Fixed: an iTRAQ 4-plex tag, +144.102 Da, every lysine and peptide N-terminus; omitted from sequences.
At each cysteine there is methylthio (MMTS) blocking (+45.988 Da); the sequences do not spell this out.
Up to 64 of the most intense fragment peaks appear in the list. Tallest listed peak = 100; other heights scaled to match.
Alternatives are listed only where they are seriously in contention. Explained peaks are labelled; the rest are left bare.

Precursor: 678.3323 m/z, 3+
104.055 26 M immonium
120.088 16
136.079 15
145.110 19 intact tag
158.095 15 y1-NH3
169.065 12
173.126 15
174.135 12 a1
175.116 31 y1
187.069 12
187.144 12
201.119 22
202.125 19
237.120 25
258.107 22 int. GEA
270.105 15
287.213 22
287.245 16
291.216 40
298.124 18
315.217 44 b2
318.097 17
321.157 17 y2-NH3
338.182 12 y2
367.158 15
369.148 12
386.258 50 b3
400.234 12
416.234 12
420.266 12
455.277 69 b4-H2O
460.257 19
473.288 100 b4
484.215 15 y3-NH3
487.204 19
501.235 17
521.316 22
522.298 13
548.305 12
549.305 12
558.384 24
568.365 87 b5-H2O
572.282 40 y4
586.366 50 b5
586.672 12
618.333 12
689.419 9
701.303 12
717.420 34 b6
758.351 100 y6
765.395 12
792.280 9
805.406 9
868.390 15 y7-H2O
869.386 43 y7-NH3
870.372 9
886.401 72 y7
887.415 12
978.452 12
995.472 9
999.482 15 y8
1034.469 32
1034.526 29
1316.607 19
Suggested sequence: GIASLMSDDIQGEAYYR
Est. probability: 99%
Calculated mass: 2031.9693 Da | Matched intensity: 57% | Backbone bonds with an ion: 11 of 16 | Protein match: Dirigent protein (COLO4_21757, A0A1R3IR96) | Location: 113-129 | Observed mass: 2031.975 Da

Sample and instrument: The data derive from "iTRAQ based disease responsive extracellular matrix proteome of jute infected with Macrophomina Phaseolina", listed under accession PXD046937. The sample material stems from Corchorus olitorius. Recorded for this sample: run type: fraction series; material: seedling extracellular matrix; extract: CaCl2-extracted cell wall proteins; itraq mix: uninfected control (114), Macrophomina phaseolina infected 24 h (115), 48 h (116), 96 h (117); fraction: SCX fraction 2. Proteins were digested with trypsin. Measured on TripleTOF 6600.